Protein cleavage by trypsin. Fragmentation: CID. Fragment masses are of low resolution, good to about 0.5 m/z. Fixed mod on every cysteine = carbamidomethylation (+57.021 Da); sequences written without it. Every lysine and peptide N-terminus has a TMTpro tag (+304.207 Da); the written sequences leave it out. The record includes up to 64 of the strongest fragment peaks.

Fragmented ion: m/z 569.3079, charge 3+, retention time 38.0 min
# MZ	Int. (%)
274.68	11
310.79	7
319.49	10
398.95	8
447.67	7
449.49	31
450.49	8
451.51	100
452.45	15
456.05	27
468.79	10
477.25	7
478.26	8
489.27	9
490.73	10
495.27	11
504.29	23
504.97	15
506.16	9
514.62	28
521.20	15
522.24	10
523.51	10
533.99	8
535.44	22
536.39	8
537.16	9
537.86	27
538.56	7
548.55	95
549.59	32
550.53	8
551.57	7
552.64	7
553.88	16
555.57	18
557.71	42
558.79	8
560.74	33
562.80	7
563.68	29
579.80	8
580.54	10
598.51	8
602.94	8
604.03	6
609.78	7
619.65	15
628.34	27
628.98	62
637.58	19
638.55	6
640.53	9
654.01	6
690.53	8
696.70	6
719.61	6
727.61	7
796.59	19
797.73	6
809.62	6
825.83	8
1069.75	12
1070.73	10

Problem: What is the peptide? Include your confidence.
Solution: M[Oxidation]TSGVTGDWK
P(correct): 0.99

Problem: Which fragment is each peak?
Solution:
451.51,y1
449.49,b6^2+
563.68,precursor-H2O^3+
456.05,y5^2+
535.44,b8^2+ or b2-H2O
637.58,y2
796.59,b5
1069.75,b8
1070.73,b8 M+1
319.49,y2^2+
640.53,b3
398.95,b5^2+
533.99,y7^2+
638.55,y2 M+1
809.62,y4
797.73,b5 M+1

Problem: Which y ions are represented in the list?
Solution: y1, y2, y4, y5 and y7.

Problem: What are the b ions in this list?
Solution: b3, b5, b6 and b8.